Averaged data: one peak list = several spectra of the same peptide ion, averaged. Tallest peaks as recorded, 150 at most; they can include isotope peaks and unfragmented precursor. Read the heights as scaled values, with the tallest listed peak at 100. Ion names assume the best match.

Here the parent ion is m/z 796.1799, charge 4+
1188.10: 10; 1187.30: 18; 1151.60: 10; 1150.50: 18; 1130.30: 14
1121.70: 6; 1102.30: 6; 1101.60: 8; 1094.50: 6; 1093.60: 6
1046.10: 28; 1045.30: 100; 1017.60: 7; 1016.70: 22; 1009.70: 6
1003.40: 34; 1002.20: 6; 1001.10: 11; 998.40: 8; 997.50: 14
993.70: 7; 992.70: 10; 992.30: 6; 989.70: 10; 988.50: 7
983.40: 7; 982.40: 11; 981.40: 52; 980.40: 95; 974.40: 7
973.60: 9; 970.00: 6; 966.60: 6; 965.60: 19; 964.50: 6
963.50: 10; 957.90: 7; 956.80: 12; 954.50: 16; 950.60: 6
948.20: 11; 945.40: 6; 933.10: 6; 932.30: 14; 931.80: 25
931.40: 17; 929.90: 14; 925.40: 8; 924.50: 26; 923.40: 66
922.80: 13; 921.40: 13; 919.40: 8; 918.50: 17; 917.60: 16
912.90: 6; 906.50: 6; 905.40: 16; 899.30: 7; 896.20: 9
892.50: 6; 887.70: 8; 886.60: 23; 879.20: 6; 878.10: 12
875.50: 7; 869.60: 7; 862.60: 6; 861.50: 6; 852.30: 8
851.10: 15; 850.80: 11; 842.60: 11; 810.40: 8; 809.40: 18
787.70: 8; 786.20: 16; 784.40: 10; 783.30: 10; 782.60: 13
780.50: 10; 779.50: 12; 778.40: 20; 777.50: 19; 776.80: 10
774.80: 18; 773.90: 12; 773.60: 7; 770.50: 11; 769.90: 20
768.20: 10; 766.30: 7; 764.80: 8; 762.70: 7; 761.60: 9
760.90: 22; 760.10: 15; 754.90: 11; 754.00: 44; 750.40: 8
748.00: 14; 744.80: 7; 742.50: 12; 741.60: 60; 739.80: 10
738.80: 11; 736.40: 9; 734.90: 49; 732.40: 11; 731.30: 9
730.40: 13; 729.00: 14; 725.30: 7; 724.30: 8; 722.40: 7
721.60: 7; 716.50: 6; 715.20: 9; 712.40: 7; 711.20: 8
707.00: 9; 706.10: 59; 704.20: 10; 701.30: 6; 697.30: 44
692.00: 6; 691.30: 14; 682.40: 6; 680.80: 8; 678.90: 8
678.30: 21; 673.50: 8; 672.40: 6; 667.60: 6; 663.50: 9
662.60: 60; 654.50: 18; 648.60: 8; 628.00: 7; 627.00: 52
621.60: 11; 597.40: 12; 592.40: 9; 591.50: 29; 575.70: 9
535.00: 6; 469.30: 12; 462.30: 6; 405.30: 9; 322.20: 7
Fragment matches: 322.20 = y2+ +FR | 469.30 = y3+ +F | 597.40 = y4+ +Q | 809.40 = y6+ +PD | 923.40 = y7+ +N | 980.40 = y8+ +G | 1150.50 = y10+ +GL | 851.10 = y16++ | 886.60 = y17++ +A | 929.90 = y18++ +S | 965.60 = y19++ +A | 1001.10 = y20++ +A | 770.50 = b6+ | 869.60 = b7+ +V | 997.50 = b9+ +AG | 591.50 = b11++ +AL | 627.00 = b12++ +A | 662.60 = b13++ +A | 706.10 = b14++ +S | 741.60 = b15++ +A | 896.20 = b18++ +PVI | 931.80 = b19++ +A | 1016.70 = b21++ +VA | 1045.30 = b22++ +G | 697.30 = b22+++ | 734.90 = b23+++ +L | 1130.30 = b24++ +G | 754.00 = b24+++ | 1187.30 = b25++ +N | 1003.40 = b30+++ | 905.40 = y7-H2O+ or b28+++ | 810.40 = y6+ iso1 | 924.50 = y7+ iso1 | 981.40 = y8+ iso1 | 998.40 = b9+ iso1 | 1151.60 = y10+ iso1
Plausible peptides:
  MKYPHLVAGALAASAPVIAVAGLGNPDQFFR (prob. 99%)
PTMs: none
Matched intensity: 49%
Cleavages seen: 19 of 30
From protein: Dipeptidyl peptidase 2 (Dpp7, Q9EPB1)

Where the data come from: Species of origin: Rattus norvegicus. Dissociation method: CID. Fragment m/z values are accurate only to about 0.5.